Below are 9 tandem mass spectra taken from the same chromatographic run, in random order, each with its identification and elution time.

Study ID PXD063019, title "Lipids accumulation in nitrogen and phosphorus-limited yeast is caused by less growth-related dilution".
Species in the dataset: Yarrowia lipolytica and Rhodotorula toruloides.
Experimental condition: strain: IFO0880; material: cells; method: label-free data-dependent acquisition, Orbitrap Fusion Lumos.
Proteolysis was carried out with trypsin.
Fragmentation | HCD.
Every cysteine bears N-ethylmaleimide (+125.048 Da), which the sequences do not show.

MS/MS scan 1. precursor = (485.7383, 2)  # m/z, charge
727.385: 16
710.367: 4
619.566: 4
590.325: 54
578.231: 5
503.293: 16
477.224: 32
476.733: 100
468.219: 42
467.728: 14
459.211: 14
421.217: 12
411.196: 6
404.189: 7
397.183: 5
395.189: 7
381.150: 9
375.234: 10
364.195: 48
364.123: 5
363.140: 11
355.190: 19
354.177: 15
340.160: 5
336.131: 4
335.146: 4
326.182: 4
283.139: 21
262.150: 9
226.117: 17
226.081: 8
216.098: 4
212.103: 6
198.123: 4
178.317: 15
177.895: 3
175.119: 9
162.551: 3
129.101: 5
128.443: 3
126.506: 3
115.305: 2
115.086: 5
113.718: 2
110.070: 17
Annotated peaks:
mz,ion
175.12,y1
262.15,y2
375.23,y3
503.29,y4
590.33,y5
727.39,y6
364.20,y6++
421.22,y7++
381.15,b3
355.19,y6-H2O++
226.08,b2-H2O
363.14,b3-H2O
364.12,b3-NH3
578.23,b5-H2O
216.10,a2
476.73,parent-H2O++
477.22,parent-NH3++
110.07,imm H
Possible identities:
* ENHSQLSR (almost certain)
tR = 28.2 min

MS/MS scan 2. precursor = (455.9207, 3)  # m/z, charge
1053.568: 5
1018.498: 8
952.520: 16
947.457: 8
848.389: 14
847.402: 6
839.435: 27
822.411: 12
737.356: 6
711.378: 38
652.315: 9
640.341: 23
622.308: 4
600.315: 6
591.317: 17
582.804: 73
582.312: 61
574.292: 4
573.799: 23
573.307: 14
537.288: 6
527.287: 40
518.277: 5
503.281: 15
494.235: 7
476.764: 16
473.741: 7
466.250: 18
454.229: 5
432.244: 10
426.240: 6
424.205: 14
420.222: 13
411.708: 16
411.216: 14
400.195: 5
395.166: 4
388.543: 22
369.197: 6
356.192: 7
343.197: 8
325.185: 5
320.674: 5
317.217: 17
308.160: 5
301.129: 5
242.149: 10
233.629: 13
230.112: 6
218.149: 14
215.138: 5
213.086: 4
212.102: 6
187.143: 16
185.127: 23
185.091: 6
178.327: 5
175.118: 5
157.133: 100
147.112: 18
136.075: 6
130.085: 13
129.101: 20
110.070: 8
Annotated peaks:
mz,ion
147.11,y1
218.15,y2
317.22,y3
432.24,y4
503.28,y5
640.34,y6
320.67,y6++
711.38,y7
356.19,y7++
839.44,y8
420.22,y8++
952.52,y9
476.76,y9++
1053.57,y10
527.29,y10++
591.32,y11++
185.13,b2
129.10,y1-H2O
130.09,y1-NH3
822.41,y8-NH3
411.22,y8-H2O++
411.71,y8-NH3++
518.28,y10-H2O++
582.31,y11-H2O++
582.80,y11-NH3++
157.13,a2
187.14,internal-TL-CO
212.10,internal-QT-H2O
215.14,internal-TL
230.11,internal-QT
242.15,internal-LQ
325.19,internal-LQT-H2O
343.20,internal-LQT
395.17,internal-AHAD
110.07,imm H
Possible identities:
* ALQTLQAHADVAK (almost certain)
tR = 32.6 min

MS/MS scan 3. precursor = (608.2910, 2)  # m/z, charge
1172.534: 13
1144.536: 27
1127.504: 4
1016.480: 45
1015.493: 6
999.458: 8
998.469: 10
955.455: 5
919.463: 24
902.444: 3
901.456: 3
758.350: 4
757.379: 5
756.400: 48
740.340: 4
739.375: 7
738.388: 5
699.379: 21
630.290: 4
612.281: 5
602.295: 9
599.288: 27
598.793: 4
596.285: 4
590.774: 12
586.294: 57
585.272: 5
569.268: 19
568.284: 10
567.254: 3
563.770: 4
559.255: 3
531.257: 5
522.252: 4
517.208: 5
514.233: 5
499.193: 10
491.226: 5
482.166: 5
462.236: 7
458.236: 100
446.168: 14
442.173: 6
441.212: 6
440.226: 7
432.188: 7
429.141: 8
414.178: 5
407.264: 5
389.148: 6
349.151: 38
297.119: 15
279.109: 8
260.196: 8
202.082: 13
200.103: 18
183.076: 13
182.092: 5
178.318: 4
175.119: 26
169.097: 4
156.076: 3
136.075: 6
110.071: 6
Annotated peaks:
mz,ion
175.12,y1
458.24,y4
586.29,y5
699.38,y6
756.40,y7
919.46,y8
1016.48,y9
1144.54,y10
200.10,b2
297.12,b3
517.21,b5
630.29,b6
758.35,b7
440.23,y4-H2O
441.21,y4-NH3
568.28,y5-H2O
569.27,y5-NH3
738.39,y7-H2O
739.38,y7-NH3
901.46,y8-H2O
902.44,y8-NH3
998.47,y9-H2O
999.46,y9-NH3
1127.50,y10-NH3
563.77,y10-H2O++
182.09,b2-H2O
183.08,b2-NH3
279.11,b3-H2O
442.17,b4-H2O
499.19,b5-H2O
612.28,b6-H2O
740.34,b7-H2O
602.30,a6
599.29,parent-H2O++
169.10,internal-PA
389.15,internal-QN[-17.0265]Y
446.17,internal-QN[-17.0265]YG
462.24,internal-YGIQ
136.08,imm Y
Possible identities:
* AQN[-17.0265]YGIQPADR (highly likely)
tR = 28.4 min

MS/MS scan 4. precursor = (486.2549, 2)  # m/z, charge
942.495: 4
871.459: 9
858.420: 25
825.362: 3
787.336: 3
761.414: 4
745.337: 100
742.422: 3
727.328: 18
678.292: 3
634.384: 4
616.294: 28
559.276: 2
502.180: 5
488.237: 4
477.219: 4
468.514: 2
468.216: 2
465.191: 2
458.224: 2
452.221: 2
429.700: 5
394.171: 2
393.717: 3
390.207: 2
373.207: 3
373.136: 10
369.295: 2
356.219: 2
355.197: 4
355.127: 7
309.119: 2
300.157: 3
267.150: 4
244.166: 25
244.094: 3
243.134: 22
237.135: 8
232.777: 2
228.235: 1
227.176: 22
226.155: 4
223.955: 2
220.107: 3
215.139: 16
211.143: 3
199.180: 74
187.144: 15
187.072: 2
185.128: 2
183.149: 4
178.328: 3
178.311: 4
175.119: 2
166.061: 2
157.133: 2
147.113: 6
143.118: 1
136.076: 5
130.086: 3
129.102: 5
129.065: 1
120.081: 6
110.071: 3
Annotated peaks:
mz,ion
147.11,y1
244.17,y2
373.21,y3
488.24,y4
559.28,y5
616.29,y6
745.34,y7
858.42,y8
227.18,b2
356.22,b3
129.10,y1-H2O
130.09,y1-NH3
226.16,y2-H2O
355.20,y3-H2O
727.33,y7-H2O
199.18,a2
129.07,internal-GA
187.07,internal-EG
215.14,internal-IE-CO
243.13,internal-IE
244.09,internal-GAD
300.16,internal-IEG
373.14,internal-EGAD
Possible identities:
* IIEGADEPK (almost certain)
tR = 32.0 min

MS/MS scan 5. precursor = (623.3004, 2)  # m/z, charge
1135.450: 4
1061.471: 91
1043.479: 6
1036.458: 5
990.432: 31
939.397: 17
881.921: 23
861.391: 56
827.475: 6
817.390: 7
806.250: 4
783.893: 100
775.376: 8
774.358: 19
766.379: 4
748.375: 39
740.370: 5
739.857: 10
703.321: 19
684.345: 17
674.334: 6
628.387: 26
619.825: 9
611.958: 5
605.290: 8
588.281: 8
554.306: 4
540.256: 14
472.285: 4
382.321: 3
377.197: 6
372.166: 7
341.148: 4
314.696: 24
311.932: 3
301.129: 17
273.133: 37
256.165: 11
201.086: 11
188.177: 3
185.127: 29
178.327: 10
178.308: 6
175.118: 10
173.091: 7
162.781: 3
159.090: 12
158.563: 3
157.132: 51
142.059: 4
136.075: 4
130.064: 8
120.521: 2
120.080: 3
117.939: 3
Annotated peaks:
mz,ion
175.12,y1
377.20,y3
540.26,y4
703.32,y5
774.36,y6
861.39,y7
990.43,y8
1061.47,y9
185.13,b2
256.17,b3
157.13,a2
173.09,internal-AE-CO
201.09,internal-AE
136.08,imm Y
Possible identities:
* AIAESAYYAMR (almost certain)
tR = 45.2 min

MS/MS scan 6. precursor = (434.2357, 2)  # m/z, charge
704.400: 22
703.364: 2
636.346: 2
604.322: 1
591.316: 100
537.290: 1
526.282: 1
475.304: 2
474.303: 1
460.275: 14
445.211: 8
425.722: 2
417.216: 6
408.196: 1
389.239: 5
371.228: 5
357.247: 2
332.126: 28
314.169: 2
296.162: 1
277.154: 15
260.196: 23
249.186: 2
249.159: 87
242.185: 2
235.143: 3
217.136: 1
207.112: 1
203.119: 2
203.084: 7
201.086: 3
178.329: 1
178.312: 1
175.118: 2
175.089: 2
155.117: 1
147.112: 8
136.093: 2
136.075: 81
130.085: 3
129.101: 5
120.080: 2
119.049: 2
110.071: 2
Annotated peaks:
mz,ion
147.11,y1
260.20,y2
389.24,y3
460.28,y4
591.32,y5
296.16,y5++
704.40,y6
277.15,b2
408.20,b3
129.10,y1-H2O
130.09,y1-NH3
242.19,y2-H2O
371.23,y3-H2O
249.16,a2
425.72,parent-NH3++
175.09,internal-MA-CO
201.09,internal-AE
203.08,internal-MA
314.17,internal-AEI
332.13,internal-MAE
445.21,internal-IMAE
136.08,imm Y
Possible identities:
* YIMAEIK (almost certain)
tR = 44.2 min

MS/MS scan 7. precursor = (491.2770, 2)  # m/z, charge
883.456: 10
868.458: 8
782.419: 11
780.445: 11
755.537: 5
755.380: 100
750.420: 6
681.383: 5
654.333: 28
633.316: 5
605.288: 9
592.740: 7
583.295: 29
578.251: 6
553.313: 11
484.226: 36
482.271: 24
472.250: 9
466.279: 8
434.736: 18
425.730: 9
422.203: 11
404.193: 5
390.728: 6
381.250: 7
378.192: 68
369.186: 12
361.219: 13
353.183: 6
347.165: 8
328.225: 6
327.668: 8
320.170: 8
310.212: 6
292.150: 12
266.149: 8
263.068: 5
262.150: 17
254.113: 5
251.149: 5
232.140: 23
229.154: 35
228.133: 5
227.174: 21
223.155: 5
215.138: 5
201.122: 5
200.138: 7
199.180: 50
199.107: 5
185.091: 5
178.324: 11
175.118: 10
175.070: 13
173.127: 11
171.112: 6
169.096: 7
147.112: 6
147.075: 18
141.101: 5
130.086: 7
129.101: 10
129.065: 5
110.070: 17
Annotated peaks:
mz,ion
175.12,y1
232.14,y2
347.17,y3
484.23,y4
583.30,y5
292.15,y5++
654.33,y6
327.67,y6++
755.38,y7
378.19,y7++
868.46,y8
434.74,y8++
227.17,b2
328.23,b3
750.42,b7
369.19,y7-H2O++
425.73,y8-H2O++
310.21,b3-H2O
381.25,b4-H2O
199.18,a2
482.27,parent-H2O++
171.11,internal-AV
215.14,internal-LT
110.07,imm H
Possible identities:
* LLTAVHDGR (almost certain)
tR = 24.5 min

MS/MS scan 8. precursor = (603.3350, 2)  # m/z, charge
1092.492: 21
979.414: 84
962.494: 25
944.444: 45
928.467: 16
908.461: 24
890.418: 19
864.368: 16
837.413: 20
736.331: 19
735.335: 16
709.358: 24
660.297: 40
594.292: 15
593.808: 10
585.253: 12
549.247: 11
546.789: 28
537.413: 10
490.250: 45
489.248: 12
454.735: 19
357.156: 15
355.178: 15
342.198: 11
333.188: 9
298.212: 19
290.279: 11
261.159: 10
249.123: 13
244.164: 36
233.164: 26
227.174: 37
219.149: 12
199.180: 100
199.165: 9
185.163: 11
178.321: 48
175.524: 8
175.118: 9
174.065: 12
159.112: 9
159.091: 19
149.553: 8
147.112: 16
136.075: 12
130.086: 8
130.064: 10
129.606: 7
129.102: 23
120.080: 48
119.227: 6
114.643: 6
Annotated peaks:
mz,ion
147.11,y1
244.16,y2
709.36,y7
355.18,y7++
837.41,y8
908.46,y9
454.74,y9++
490.25,y10++
546.79,y11++
227.17,b2
298.21,b3
962.49,b10
129.10,y1-H2O
130.09,y1-NH3
199.18,a2
Possible identities:
* ILAAQGHAAEPK (almost certain)
tR = 48.4 min

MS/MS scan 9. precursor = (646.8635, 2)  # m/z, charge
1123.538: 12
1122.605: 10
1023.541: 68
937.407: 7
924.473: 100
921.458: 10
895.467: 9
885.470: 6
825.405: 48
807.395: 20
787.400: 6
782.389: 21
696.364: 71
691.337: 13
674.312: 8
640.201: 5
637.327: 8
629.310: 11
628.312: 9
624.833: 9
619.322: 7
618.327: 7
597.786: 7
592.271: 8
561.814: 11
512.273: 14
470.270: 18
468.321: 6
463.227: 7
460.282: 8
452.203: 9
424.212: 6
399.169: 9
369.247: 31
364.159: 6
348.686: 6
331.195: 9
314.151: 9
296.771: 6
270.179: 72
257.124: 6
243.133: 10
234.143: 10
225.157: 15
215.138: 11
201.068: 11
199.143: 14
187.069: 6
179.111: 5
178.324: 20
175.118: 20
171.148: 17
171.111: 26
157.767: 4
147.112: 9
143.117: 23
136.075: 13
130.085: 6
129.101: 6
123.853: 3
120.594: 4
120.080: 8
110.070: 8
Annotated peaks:
mz,ion
147.11,y1
234.14,y2
470.27,y4
696.36,y6
348.69,y6++
825.41,y7
924.47,y8
1023.54,y9
512.27,y9++
1122.61,y10
561.81,y10++
171.11,b2
270.18,b3
369.25,b4
129.10,y1-H2O
130.09,y1-NH3
807.40,y7-H2O
143.12,a2
171.15,internal-VV-CO
199.14,internal-VV
364.16,internal-PEH
463.23,internal-PEHV
110.07,imm H
Possible identities:
* GLVVVEPEHVSK (almost certain)
tR = 48.9 min